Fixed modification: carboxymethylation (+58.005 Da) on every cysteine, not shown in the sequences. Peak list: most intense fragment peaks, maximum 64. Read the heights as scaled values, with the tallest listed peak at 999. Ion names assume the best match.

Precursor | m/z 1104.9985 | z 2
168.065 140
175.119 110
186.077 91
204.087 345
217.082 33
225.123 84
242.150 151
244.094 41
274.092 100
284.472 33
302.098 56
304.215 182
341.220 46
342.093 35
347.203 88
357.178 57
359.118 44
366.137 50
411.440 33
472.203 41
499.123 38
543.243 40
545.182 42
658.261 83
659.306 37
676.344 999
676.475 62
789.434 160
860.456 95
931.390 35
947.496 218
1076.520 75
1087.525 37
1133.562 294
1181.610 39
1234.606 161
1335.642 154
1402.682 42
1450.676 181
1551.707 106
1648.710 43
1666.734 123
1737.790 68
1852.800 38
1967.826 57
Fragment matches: 175.119 (y1), 217.082 (int DT), 225.123 (b2-NH3), 242.150 (b2), 244.094 (int QD), 302.098 (int DDA), 347.203 (y3), 357.178 (b3), 359.118 (int QDD), 472.203 (b4), 543.243 (b5), 658.261 (b6), 659.306 (y6-NH3), 676.344 (y6), 789.434 (y7), 860.456 (y8), 947.496 (y9), 1076.520 (y10), 1133.562 (y11), 1234.606 (y12), 1335.642 (y13), 1450.676 (y14), 1551.707 (y15), 1666.734 (y16), 1737.790 (y17), 1852.800 (y18), 1967.826 (y19)
Shortlist:
* LQDDADTDTTGESALPTMTAR, probability 0.99
Chemical formula: C88H145N25O39S
Calculated mass: 2207.9852 Da
Mass error: -1.3 ppm
Cleavages seen: 16 of 20
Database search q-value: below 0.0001
From protein: A-type voltage-gated potassium channel KCND2 (KCND2, U3CD42)
Residues: 148-168
Organism: Callithrix jacchus
Measured neutral mass: 2207.982 Da

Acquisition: The study's record names Callithrix jacchus and Mus musculus. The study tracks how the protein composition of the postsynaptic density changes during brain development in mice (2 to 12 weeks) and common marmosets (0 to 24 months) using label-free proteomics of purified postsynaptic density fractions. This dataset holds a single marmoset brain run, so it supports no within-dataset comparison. Sample details: health: normal; time: adult; extract: postsynaptic density fraction. Proteins were subjected to digestion with trypsin. Fragment spectra were generated by HCD and measured on Q Exactive HF-X.